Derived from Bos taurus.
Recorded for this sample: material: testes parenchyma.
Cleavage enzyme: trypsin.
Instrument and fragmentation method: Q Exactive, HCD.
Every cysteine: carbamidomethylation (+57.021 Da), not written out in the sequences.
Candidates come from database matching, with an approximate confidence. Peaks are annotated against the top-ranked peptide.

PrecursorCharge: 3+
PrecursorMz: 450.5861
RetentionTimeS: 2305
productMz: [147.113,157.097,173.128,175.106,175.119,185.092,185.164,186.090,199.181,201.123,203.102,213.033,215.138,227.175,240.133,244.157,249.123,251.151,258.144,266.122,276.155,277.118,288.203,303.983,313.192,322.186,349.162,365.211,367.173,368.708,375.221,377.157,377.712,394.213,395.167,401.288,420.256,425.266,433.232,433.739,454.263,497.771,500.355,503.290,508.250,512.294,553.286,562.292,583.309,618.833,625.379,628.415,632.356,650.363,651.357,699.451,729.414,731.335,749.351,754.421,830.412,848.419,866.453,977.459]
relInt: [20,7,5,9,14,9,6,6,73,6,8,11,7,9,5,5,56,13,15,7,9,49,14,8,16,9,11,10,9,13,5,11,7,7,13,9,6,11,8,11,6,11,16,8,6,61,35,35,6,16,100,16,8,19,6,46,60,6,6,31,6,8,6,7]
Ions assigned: 147.113 [y1 +K]; 276.155 [y2 +E]; 375.221 [y3 +V]; 632.356 [y6 +GSL]; 729.414 [y7 +P]; 365.211 [y7++]; 433.739 [y8++ +H]; 497.771 [y10++ +GA]; 562.292 [y11++ +E]; 618.833 [y12++ +I]; 227.175 [b2 +LI]; 258.144 [y2-H2O]; 553.286 [y11-H2O++]; 199.181 [a2]; 266.122 [int(GAH)]; 395.167 [int(EGAH)]; 454.263 [int(PGSLV)]; 583.309 [int(PGSLVE)]
Potential peptides: {"LIEGAHPGSLVEK": 0.99}
Modified residues: none
Error: +1.0 ppm
Explained intensity: 33%
Cleavages seen: 9 of 12
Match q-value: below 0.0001
Protein: Stromal interaction molecule 1 (STIM1, Q58CP9)
Protein positions: 557-569
Likely also present: TTAQVLIR, charge 2, m/z 451.28; its peaks: 175.119 [y1]; 203.102 [b2]; 288.203 [y2]; 401.288 [y3]; 500.355 [y4]; 628.415 [y5]; 699.451 [y6]